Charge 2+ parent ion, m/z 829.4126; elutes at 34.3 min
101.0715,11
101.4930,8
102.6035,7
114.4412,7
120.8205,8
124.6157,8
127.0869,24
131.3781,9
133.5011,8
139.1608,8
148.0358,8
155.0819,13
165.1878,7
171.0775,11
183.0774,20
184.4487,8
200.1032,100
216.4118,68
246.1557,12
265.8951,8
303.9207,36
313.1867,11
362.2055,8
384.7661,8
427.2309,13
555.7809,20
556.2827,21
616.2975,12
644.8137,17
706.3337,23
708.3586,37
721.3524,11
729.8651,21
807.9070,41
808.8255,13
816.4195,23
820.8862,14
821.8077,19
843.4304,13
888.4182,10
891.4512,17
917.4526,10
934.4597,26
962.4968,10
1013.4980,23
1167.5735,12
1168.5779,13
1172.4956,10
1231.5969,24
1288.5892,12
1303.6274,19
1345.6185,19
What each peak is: no assignments
Hits: unidentified

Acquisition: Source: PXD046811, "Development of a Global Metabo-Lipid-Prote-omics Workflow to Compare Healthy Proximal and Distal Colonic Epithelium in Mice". Taxon: Mus musculus. Sample details: genotype: wild type; health: healthy. Cleaved with trypsin. How were the spectra acquired? On Q Exactive HF-X, using HCD.